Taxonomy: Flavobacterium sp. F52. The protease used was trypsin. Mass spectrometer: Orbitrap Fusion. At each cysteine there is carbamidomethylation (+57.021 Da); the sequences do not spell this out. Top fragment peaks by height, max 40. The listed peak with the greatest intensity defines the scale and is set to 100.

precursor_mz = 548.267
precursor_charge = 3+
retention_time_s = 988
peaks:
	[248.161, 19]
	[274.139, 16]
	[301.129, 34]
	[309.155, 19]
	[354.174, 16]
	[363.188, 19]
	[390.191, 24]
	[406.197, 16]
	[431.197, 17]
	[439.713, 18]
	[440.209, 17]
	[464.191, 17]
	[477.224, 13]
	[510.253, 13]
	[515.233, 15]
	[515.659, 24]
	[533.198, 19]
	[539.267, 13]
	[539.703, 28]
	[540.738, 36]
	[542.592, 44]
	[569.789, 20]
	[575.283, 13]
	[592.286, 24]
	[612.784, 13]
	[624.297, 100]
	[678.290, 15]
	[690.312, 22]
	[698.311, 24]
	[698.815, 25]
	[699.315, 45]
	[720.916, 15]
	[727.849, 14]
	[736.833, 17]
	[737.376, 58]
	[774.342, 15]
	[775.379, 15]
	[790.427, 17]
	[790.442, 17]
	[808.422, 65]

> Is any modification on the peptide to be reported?
The answer is no.

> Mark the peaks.
248.161 [y2], 363.188 [y3], 477.224 [y4], 624.297 [y5], 737.376 [y6], 808.422 [y7], 301.129 [b2], 464.191 [b3], 592.286 [b4], 510.253 [b8++], 698.311 [b11++], 575.283 [b9-NH3++], 542.592 [precursor-NH3+++], 698.815 [b11++ isotope]

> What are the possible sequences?
HYYKNEALFNDTK, 99%

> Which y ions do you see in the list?
y2, y3, y4, y5, y6 and y7.

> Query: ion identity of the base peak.
m/z 624.297 is assigned as y5, that is, the last 5 residues (FNDTK), charge 1+.

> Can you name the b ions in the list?
b2, b3, b4, b8 and b11.

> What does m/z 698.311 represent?
At m/z 698.311: b11++, corresponding to the first 11 residues (HYYKNEALFND), charge 2+.